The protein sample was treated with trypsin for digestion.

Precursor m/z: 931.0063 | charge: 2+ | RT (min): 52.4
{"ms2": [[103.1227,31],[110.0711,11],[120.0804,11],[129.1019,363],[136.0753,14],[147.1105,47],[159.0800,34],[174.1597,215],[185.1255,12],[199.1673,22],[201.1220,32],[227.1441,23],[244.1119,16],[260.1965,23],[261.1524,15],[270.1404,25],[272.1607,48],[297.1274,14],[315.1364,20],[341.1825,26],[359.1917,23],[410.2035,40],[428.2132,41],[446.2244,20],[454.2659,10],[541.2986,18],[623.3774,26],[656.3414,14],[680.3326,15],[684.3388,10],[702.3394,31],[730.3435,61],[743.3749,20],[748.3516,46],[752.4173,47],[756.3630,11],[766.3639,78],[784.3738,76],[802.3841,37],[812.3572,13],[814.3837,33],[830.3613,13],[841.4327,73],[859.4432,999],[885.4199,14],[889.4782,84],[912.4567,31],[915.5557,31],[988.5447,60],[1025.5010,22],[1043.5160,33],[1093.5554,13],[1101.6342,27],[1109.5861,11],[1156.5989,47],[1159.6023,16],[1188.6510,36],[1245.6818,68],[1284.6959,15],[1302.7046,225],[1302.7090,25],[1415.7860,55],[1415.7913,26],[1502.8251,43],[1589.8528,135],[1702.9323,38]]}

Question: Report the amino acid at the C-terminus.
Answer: K = lysine.

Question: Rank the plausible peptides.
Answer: SAISSLGGSIVHEYSLIK
Est. probability: 99%
Other contenders: -

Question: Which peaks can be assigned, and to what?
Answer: 147.1105: y1, 260.1965: y2, 623.3774: y5, 752.4173: y6, 889.4782: y7, 988.5447: y8, 1101.6342: y9, 1188.6510: y10, 1245.6818: y11, 1302.7046: y12, 1415.7913: y13, 1502.8251: y14, 1589.8528: y15, 1702.9323: y16, 272.1607: b3, 359.1917: b4, 446.2244: b5, 1109.5861: b12, 129.1019: y1-H2O, 1284.6959: y12-H2O, 341.1825: b4-H2O, 428.2132: b5-H2O, 541.2986: b6-H2O, 110.0711: immonium H, 136.0753: immonium Y

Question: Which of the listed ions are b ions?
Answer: b3, b4, b5 and b12.

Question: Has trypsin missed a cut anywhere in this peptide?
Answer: Zero.

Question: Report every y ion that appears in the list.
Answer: y1, y2, y5, y6, y7, y8, y9, y10, y11, y12, y13, y14, y15 and y16.